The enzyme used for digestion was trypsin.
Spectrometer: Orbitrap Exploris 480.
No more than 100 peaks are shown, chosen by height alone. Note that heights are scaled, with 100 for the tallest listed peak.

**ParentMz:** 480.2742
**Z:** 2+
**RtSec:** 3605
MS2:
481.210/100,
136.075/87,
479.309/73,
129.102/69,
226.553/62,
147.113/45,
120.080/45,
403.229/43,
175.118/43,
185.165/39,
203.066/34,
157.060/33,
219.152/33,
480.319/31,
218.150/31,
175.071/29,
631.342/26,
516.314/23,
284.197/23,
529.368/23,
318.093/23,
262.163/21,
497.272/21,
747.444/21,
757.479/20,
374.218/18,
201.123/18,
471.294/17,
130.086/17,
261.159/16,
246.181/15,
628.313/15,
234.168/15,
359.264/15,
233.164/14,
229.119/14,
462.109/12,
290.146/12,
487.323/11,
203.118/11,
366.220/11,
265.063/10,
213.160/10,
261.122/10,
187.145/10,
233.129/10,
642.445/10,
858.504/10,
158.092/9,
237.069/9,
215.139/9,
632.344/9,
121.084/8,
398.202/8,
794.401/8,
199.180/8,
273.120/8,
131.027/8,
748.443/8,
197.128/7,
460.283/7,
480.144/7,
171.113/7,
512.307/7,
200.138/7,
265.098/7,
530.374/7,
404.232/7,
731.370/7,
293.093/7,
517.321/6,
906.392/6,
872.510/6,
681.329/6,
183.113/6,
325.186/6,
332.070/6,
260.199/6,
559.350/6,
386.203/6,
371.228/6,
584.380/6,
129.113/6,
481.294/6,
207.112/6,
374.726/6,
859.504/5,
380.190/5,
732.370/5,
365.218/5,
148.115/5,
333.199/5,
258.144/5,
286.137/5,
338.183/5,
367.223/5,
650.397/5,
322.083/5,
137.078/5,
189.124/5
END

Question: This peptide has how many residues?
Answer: Number of residues: 9.

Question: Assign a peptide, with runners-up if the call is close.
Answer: SDDLGILVK
Reliability: 0.99
Other candidates: -

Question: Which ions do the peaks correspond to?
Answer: 129.10 y1-18; 130.09 y1-17; 147.11 y1; 148.12 y1 iso1; 175.07 a2; 203.07 b2; 246.18 y2; 318.09 b3; 359.26 y3; 529.37 y5; 530.37 y5 iso1; 642.45 y6; 757.48 y7; 872.51 y8
Likely interfering peptide: EGTKVMYDILDR (3+, m/z 480.58): 175.12 y1; 290.15 y2; 403.23 y3; 516.31 y4; 631.34 y5; 794.40 y6